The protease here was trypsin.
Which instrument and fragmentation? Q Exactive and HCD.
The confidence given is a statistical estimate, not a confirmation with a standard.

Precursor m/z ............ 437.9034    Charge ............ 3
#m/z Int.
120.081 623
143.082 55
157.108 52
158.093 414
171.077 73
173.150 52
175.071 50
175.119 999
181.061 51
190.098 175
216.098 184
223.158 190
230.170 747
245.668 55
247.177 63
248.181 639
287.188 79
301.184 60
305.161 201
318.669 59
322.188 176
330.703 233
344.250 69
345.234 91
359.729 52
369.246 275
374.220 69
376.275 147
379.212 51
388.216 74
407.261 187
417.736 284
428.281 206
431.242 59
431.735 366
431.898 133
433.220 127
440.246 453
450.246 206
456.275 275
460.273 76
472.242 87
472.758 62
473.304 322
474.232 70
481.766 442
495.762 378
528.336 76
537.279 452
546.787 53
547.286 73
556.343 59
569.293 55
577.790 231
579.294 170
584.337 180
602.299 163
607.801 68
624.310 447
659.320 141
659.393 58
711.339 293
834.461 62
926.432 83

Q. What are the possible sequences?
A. [+229.1629]-RSQSSSQFR
Probability correct: 99%
Lower-ranked matches: none found

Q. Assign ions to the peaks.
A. y1 175.119, y2 322.188, y3 450.246, y4 537.279, y5 624.310, y6 711.339, y8 926.432, b2 473.304, b3++ 301.184, b5++ 388.216, b6++ 431.735, b7++ 495.762, b8++ 569.293, y1-H2O 157.108, y1-NH3 158.093, y2-NH3 305.161, y3-NH3 433.220, b2-NH3 456.275, b3-NH3 584.337, b5-H2O++ 379.212, prec-H2O+++ 431.898, int SS 175.071, int SQ 216.098, imm(F) 120.081, intact tag 230.170

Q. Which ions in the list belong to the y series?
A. y1, y2, y3, y4, y5, y6 and y8.

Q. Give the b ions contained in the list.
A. b2, b3, b5, b6, b7 and b8.

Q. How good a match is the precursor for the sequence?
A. The calculated m/z comes out at 437.9037, for an error of -0.8 ppm.

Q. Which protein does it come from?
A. Serine/threonine-protein phosphatase 2A 56 kDa regulatory subunit epsilon isoform (PPP2R5E, Q16537), residues 29 to 37.